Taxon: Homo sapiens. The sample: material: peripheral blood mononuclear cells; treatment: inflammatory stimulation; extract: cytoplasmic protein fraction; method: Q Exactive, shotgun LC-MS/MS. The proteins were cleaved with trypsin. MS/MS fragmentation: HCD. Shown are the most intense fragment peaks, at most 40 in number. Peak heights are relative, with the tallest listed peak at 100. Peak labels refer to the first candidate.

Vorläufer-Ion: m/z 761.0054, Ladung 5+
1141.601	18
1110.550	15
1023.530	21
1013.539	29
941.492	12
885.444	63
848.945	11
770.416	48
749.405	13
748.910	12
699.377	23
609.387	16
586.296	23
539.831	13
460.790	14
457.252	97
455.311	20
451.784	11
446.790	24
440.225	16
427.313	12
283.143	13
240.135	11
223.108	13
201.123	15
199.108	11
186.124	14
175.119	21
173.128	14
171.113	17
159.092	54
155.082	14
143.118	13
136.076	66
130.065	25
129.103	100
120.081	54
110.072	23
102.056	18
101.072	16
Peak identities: y4+ = 457.252; imm Y = 136.076; y8+ = 885.444; imm W = 159.092; y7+ = 770.416; y9+ = 1013.539; y5+ = 586.296; y6+ = 699.377; y1+ = 175.119; b4+ = 455.311; imm E = 102.056; y10+ = 1141.601; internal-PT-CO = 171.113; imm Q = 101.072; y4-NH3+ = 440.225; b6+ = 609.387; internal-SL = 201.123; internal-GK = 186.124; internal-SL-CO = 173.128; internal-PG = 155.082; b9++ = 460.790; internal-PGQ = 283.143; b14-NH3++ = 749.405; y13++ = 748.910; a4+ = 427.313; y15++ = 848.945; b9-H2O++ = 451.784; internal-PT = 199.108
Putative peptide: RGKLPGPTLWASYSLEYGKAELEIQKDALEPGQR
Confidence: 90%
Explained intensity: 68%
Cleavages seen: 13 of 33
Protein match: Adenine phosphoribosyltransferase (APRT, P07741)
Neutral mass: 3799.991 Da